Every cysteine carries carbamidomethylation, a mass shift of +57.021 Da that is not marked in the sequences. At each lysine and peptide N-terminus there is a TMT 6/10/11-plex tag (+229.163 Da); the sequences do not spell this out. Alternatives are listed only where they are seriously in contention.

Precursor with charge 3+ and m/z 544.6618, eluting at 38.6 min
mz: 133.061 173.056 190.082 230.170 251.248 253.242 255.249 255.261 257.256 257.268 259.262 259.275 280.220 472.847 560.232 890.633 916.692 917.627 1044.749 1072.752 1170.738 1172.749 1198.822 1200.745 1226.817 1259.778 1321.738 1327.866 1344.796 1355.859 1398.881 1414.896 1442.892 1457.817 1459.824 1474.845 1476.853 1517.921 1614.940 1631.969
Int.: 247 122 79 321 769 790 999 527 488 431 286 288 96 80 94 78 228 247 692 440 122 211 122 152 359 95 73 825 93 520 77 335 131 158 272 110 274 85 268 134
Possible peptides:
#1 KKQPGESGN (0.99)
Mods: only the fixed ones; Theoretical neutral mass: 1630.9611 Da; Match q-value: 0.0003; Neutral mass: 1630.964 Da; Residues whose order the peaks leave open: K1-K2, P4-G5
Labelled peaks: y1 = 133.061 | y2-17 = 173.056 | y2 = 190.082 | tag ion = 230.170 | b2(2+) = 472.847 | y6 = 560.232 | a2 = 916.692 | a3 = 1044.749 | b3 = 1072.752 | a5 = 1198.822 | b5 = 1226.817 | a6 = 1327.866 | b6 = 1355.859 | a7 = 1414.896 | b7 = 1442.892 | precursor = 1631.969

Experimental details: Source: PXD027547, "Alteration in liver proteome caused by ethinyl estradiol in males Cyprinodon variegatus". The sample originates from Cyprinodon variegatus. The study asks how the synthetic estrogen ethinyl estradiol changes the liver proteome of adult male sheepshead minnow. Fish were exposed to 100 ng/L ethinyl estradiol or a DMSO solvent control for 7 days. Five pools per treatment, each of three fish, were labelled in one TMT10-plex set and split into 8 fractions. Sample conditions: run type: fraction series; material: liver; sex: male; TMT mix: 5 ethinyl estradiol 100 ng/L pools and 5 solvent control (DMSO) pools; time: 7 days exposure. Protease for the digest: trypsin. MS used: LTQ Orbitrap Elite.